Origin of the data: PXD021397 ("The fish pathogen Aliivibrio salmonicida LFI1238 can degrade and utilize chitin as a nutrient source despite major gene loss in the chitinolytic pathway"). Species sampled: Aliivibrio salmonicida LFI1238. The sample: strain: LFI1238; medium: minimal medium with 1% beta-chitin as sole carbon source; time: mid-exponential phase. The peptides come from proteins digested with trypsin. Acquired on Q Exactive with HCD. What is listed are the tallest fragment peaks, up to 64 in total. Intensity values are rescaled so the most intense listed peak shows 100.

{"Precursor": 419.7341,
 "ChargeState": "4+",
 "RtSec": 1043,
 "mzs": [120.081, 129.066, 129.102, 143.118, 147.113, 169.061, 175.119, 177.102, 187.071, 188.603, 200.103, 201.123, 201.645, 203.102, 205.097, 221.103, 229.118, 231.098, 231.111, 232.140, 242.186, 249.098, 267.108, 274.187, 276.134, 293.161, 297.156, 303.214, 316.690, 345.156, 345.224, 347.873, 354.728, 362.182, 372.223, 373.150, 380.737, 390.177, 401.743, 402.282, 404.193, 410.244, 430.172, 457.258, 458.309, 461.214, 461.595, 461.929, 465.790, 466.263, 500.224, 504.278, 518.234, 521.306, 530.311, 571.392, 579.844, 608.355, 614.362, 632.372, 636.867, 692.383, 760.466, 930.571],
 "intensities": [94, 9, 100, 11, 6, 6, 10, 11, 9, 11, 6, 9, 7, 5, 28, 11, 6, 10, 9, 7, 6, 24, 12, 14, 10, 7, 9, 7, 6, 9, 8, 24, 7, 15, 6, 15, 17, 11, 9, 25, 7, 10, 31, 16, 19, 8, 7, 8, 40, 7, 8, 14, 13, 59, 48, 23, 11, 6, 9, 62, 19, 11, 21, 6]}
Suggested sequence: FGAQGGVEGLKTEVRK, 0.99
Modifications: none
Elemental formula: C73H122N22O23
Theoretical neutral mass: 1674.9053 Da
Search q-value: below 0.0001
Organism: Aliivibrio salmonicida
Measured neutral mass: 1674.907 Da
Order taken from the database: F1-G2, G9-L10, T12-E13
Labelled peaks: [(147.113, "y1"), (303.214, "y2"), (402.282, "y3"), (201.645, "y3^2"), (632.372, "y5"), (316.690, "y5^2"), (760.466, "y6"), (380.737, "y6^2"), (930.571, "y8"), (465.790, "y8^2"), (530.311, "y9^2"), (579.844, "y10^2"), (608.355, "y11^2"), (636.867, "y12^2"), (205.097, "b2"), (276.134, "b3"), (404.193, "b4"), (461.214, "b5"), (518.234, "b6"), (129.102, "y1-18"), (614.362, "y5-18"), (372.223, "y6-17^2"), (521.306, "y9-18^2"), (692.383, "y13-17^2"), (500.224, "b6-18"), (177.102, "a2"), (129.066, "int GA"), (169.061, "int EG-18"), (187.071, "int EG"), (200.103, "int AQ"), (201.123, "int VE-28"), (203.102, "int TE-28"), (229.118, "int VE"), (231.098, "int TE"), (242.186, "int LK"), (120.081, "immonium F")]